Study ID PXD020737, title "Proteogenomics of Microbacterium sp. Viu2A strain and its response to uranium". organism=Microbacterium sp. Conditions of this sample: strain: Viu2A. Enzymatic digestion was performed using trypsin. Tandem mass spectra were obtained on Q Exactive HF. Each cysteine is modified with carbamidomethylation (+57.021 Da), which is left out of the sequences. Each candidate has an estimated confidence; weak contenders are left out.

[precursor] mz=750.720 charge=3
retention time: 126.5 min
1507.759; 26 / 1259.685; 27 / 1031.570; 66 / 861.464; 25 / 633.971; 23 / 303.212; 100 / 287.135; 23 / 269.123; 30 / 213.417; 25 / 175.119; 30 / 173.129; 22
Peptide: GQTVEDITFEVAVQMLADKR
Probability correct: 90%
Mods: none
Molecular formula: C97H160N26O33S
Cleavages seen: 6 of 19
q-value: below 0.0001
Order not shown by the fragments: G1-T3, V4-F9, E10-V11, A12-V13, Q14-D18
Fragment assignments: y1 = 175.12, b3-H2O = 269.12, b3 = 287.14, y2 = 303.21, y7 = 861.46, y9 = 1031.57, y11 = 1259.69